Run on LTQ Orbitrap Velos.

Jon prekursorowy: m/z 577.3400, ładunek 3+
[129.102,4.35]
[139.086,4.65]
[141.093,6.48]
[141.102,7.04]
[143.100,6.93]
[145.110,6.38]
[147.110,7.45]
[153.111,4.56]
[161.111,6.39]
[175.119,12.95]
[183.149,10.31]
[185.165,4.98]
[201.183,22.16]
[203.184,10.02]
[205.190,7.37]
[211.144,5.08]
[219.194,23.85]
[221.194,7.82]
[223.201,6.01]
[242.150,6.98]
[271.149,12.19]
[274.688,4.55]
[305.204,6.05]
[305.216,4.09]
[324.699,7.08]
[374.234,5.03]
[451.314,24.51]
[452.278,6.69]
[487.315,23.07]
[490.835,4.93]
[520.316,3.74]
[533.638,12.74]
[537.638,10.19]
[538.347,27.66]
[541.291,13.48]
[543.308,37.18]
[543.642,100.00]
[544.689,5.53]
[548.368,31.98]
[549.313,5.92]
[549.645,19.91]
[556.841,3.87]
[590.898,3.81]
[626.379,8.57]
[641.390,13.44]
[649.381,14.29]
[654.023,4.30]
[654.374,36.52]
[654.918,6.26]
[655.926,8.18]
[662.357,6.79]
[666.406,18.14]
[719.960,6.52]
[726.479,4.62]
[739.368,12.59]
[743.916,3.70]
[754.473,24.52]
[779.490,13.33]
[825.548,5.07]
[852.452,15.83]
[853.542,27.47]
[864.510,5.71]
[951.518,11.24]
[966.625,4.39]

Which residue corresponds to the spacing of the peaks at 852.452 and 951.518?
The residue matching the gap of 99.066 is valine (V), residue mass 99.068.

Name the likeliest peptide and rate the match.
[iTRAQ8plex]-S[Phospho]IPGLVIQSK[iTRAQ8plex]
Confidence: near certain, 99%
Alternative assignments: none in contention

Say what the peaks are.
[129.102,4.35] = ?
[139.086,4.65] = ?
[141.093,6.48] = ?
[141.102,7.04] = ?
[143.100,6.93] = ?
[145.110,6.38] = ?
[147.110,7.45] = ?
[153.111,4.56] = ?
[161.111,6.39] = ?
[175.119,12.95] = ?
[183.149,10.31] = ?
[185.165,4.98] = ?
[201.183,22.16] = ?
[203.184,10.02] = ?
[205.190,7.37] = ?
[211.144,5.08] = ?
[219.194,23.85] = ?
[221.194,7.82] = ?
[223.201,6.01] = ?
[242.150,6.98] = ?
[271.149,12.19] = ?
[274.688,4.55] = ?
[305.204,6.05] = ?
[305.216,4.09] = intact tag
[324.699,7.08] = y3-H2O²⁺
[374.234,5.03] = ?
[451.314,24.51] = y1
[452.278,6.69] = ?
[487.315,23.07] = b2-H3PO4
[490.835,4.93] = ?
[520.316,3.74] = ?
[533.638,12.74] = ?
[537.638,10.19] = ?
[538.347,27.66] = y2
[541.291,13.48] = ?
[543.308,37.18] = ?
[543.642,100.00] = ?
[544.689,5.53] = ?
[548.368,31.98] = ?
[549.313,5.92] = ?
[549.645,19.91] = ?
[556.841,3.87] = ?
[590.898,3.81] = ?
[626.379,8.57] = ?
[641.390,13.44] = b4-H3PO4
[649.381,14.29] = y3-NH3
[654.023,4.30] = ?
[654.374,36.52] = ?
[654.918,6.26] = ?
[655.926,8.18] = ?
[662.357,6.79] = ?
[666.406,18.14] = y3
[719.960,6.52] = ?
[726.479,4.62] = ?
[739.368,12.59] = b4
[743.916,3.70] = ?
[754.473,24.52] = b5-H3PO4
[779.490,13.33] = y4
[825.548,5.07] = ?
[852.452,15.83] = b5
[853.542,27.47] = b6-H3PO4
[864.510,5.71] = ?
[951.518,11.24] = b6
[966.625,4.39] = b7-H3PO4